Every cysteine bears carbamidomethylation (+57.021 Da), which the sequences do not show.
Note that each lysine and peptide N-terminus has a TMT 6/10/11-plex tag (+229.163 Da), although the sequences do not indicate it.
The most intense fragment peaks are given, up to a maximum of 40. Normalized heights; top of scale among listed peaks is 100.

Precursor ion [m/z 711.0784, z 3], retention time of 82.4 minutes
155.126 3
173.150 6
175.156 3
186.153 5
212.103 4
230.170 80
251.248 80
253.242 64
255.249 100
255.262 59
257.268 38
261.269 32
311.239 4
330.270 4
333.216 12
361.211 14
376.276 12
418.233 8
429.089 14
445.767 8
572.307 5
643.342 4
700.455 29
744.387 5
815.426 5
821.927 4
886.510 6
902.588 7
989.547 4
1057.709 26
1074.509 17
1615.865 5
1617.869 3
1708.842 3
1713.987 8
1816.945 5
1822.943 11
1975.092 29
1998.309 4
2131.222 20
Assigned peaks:
m/z 230.17: whole tag
m/z 333.22: a1
m/z 361.21: b1
m/z 376.28: y1
m/z 418.23: b2
m/z 572.31: b4
m/z 643.34: b5
m/z 700.46: y4
m/z 744.39: b6
m/z 815.43: b7
m/z 821.93: b13^2
m/z 1057.71: y5
m/z 1074.51: b10
m/z 1713.99: y13
m/z 2131.22: prec
Candidates, best first:
1. MGPGATASGDKPNLK: almost certain
Modifications: only the fixed ones
Elemental formula: C84[13C]12H162N21[15N]3O27S
Theoretical neutral mass: 2130.2076 Da
Mass error: +2.7 ppm
Explained intensity: 33%
Backbone bonds with an ion: 10 of 14
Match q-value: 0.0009
Protein: Ras-related protein Rab-1A-like (A0A3Q2EED1)
Organism: Cyprinodon variegatus

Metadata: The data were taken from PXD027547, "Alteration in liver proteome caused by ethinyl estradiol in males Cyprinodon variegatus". The biological source of the sample is Cyprinodon variegatus. Conditions of this sample: run type: fraction series; material: liver; sex: male; TMT mix: 5 ethinyl estradiol 100 ng/L pools and 5 solvent control (DMSO) pools; time: 7 days exposure. Protease used: trypsin. Which instrument? LTQ Orbitrap Elite.